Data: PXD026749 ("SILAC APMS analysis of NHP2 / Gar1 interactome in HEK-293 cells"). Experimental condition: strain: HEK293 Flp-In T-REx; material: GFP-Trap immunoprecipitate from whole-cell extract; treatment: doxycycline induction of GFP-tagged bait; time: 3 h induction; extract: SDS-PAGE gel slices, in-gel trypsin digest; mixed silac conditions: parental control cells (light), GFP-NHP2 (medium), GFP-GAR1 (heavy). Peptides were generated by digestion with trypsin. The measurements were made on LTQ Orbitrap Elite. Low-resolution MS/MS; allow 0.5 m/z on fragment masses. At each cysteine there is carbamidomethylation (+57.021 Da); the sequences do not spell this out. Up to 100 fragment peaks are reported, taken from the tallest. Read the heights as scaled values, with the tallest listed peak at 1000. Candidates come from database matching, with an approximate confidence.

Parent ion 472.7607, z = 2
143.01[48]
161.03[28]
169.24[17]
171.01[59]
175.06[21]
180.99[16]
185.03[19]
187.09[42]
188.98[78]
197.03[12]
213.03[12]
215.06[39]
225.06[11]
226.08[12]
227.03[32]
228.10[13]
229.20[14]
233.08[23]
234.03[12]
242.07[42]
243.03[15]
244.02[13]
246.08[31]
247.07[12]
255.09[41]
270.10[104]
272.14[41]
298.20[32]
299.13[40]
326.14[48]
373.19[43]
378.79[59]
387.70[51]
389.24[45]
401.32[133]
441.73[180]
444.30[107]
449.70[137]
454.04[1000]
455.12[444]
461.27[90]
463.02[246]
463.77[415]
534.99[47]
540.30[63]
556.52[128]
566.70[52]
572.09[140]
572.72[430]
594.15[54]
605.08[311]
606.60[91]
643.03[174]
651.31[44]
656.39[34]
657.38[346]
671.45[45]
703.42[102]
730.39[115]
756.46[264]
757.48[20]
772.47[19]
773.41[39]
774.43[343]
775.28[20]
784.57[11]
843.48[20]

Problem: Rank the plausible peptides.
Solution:
1) TSVTDFLR(+6) - confident, 99%

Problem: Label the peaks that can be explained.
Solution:
* 556.52 = y4
* 657.38 = y5
* 756.46 = y6
* 378.79 = y6++
* 843.48 = y7
* 188.98 = b2
* 389.24 = b4
* 651.31 = b6
* 171.01 = b2-H2O
* 270.10 = b3-H2O
* 161.03 = a2
* 463.77 = p-H2O++
* 757.48 = y6 isotope

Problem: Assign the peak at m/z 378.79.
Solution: m/z 378.79 is labelled y6++, which refers to the last 6 residues (VTDFLR), charge 2+.